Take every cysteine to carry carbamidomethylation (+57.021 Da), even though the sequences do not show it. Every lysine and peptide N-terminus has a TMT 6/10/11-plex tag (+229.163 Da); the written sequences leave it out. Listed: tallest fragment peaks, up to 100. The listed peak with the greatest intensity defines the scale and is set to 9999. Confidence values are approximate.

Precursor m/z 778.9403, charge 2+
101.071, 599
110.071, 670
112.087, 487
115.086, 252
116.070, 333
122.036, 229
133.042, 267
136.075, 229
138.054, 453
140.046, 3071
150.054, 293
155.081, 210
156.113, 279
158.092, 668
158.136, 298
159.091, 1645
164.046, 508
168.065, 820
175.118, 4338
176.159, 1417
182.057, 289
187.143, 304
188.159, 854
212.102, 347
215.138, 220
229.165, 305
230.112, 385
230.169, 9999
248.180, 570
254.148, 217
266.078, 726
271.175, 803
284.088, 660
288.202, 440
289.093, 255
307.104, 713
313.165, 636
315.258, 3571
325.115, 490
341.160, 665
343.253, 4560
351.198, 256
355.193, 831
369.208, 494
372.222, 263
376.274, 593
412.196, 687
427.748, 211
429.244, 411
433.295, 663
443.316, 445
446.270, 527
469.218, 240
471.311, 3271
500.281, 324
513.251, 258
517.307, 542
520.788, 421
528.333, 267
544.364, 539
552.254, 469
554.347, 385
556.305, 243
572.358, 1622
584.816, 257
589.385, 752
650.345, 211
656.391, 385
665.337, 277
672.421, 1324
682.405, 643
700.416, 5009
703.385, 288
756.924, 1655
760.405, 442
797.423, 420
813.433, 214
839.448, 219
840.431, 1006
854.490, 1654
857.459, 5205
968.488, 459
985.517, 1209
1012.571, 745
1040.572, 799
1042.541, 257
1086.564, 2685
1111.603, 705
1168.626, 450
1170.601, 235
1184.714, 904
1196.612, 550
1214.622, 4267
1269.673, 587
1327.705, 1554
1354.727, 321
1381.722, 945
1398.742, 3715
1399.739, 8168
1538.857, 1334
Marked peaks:
immonium Q 101.071
immonium R-NH3 112.087
int PG 155.081
y1-NH3 158.092
immonium W 159.091
y1 175.118
int TL-CO 187.143
int QT-H2O 212.102
int TL 215.138
int QT 230.112
whole tag 230.169
y2-NH3 271.175
y2 288.202
a1 315.258
int PGW 341.160
b1 343.253
y3-NH3 372.222
int PGWA 412.196
y4-NH3 429.244
a2 443.316
y4 446.270
int QPGW 469.218
b2 471.311
y5-NH3 500.281
y5 517.307
a3 544.364
b3-H2O 554.347
b3 572.358
a4 672.421
b4-H2O 682.405
b4 700.416
y6 703.385
y7 760.405
y8-H2O 839.448
y8-NH3 840.431
b6 854.490
y8 857.459
y9-NH3 968.488
y9 985.517
a7 1012.571
b7 1040.572
y10 1086.564
b8 1111.603
b9 1168.626
y11-H2O 1196.612
y11 1214.622
b10 1269.673
Peptide call: IQTQPGWAGTLR (0.99)
Calculated mass: 1555.8674 Da
Precursor error: -0.8 ppm
Explained intensity: 62%
Bond coverage: 11 of 11
Protein's organism: Nematostella vectensis
Order not fixed by the main ion series: none

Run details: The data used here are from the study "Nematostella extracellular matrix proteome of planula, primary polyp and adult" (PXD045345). The biological material was derived from Nematostella vectensis. Recorded for this sample: material: decellularized mesoglea (extracellular matrix). Enzyme: trypsin. The instrument used was Q Exactive.